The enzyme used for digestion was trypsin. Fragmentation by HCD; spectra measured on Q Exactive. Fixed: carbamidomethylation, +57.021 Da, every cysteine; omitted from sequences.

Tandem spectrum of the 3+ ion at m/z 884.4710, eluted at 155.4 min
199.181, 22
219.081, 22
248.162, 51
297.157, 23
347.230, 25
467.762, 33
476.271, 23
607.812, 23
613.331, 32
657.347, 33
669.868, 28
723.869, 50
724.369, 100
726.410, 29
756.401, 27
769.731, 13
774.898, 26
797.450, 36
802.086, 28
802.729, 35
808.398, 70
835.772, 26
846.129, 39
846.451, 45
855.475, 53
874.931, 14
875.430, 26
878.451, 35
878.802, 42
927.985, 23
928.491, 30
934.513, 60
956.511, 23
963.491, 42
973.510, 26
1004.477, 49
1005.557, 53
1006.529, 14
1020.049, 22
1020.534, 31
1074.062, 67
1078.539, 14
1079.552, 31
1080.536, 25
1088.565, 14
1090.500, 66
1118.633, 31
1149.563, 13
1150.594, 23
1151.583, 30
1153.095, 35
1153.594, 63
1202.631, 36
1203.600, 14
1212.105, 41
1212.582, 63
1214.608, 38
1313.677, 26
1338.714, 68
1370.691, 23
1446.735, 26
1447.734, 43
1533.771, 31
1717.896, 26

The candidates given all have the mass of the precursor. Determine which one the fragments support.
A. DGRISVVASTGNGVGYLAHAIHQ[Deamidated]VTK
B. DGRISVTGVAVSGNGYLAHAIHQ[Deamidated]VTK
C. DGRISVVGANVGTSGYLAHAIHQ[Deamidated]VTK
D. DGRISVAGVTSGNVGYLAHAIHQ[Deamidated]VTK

DGRISVAGVTSGNVGYLAHAIHQ[Deamidated]VTK (D). In terms of matched b and y ions, the counts are 25 for A, 24 for B, 24 for C and 28 for D.

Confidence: very high
Annotation: 248.162 (y2); 347.230 (y3); 467.762 (y8++); 476.271 (y4); 607.812 (b13++); 613.331 (y5); 657.347 (b14++); 669.868 (y12++); 726.410 (y6); 756.401 (b8); 797.450 (y7); 846.129 (y25+++); 855.475 (b9); 878.451 (prec-H2O+++); 878.802 (prec-NH3+++); 927.985 (b19++); 928.491 (b19++ isotope); 934.513 (y8); 956.511 (b10); 963.491 (b20++); 1005.557 (y9); 1020.049 (b21++); 1079.552 (b22-H2O++); 1088.565 (b22++); 1118.633 (y10); 1153.095 (b23++); 1153.594 (y23-NH3++); 1202.631 (b24++); 1214.608 (b13); 1313.677 (b14); 1338.714 (y12); 1370.691 (b15); 1533.771 (b16); 1717.896 (b18)